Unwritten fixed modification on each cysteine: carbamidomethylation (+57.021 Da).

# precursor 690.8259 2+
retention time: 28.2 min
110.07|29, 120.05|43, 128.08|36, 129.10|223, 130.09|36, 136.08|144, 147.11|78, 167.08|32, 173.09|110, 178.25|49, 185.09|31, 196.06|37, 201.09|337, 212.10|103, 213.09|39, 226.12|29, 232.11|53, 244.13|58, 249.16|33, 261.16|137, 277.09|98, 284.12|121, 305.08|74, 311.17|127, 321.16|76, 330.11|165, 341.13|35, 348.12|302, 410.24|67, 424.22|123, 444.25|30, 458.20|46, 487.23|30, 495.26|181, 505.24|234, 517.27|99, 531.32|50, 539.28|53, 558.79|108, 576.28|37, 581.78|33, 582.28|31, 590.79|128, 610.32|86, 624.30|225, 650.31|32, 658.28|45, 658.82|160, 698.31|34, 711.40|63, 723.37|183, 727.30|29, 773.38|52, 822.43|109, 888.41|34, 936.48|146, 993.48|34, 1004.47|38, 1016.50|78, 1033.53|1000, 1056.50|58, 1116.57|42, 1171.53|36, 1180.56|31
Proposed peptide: AEM[Oxidation]PNVVEAYNK (secure, 99%)
Chemical formula: C59H93N15O21S | Share of listed intensity explained: 79% | Bond coverage: 10 of 11 | Neutral mass: 1379.637 Da | Order not shown by the fragments: A1-E2
Fragment ions: 1033.53 -> y9; 201.09 -> b2; 348.12 -> b3; 624.30 -> y5; 129.10 -> y1-H2O; 723.37 -> y6; 495.26 -> y4; 330.11 -> b3-H2O; 658.82 -> prec-CH4SO++; 936.48 -> y8; 136.08 -> imm Y; 261.16 -> y2; 590.79 -> y10++; 311.17 -> int(PNV); 424.22 -> y3; 284.12 -> b3-CH4SO; 173.09 -> a2; 822.43 -> y7; 558.79 -> y10-CH4SO++; 212.10 -> int(PN); 517.27 -> y9++; 277.09 -> int(EM[Oxidation]); 610.32 -> int(PNVVEA); 1016.50 -> y9-NH3; 147.11 -> y1; 410.24 -> int(PNVV); 1056.50 -> b10-CH4SO; 244.13 -> y2-NH3; 539.28 -> int(PNVVE); 458.20 -> int(M[Oxidation]PNV); 658.28 -> b6; 1116.57 -> y10-CH4SO; 130.09 -> y1-NH3; 581.78 -> y10-H2O++; 1180.56 -> y10; 582.28 -> y10-NH3++

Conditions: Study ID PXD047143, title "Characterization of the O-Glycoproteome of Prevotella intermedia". The sample material stems from Prevotella intermedia ATCC 25611 = DSM 20706. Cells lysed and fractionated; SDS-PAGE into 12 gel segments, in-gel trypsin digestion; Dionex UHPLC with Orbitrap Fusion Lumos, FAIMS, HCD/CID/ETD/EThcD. The sample was digested using trypsin. Spectra from Orbitrap Fusion Lumos.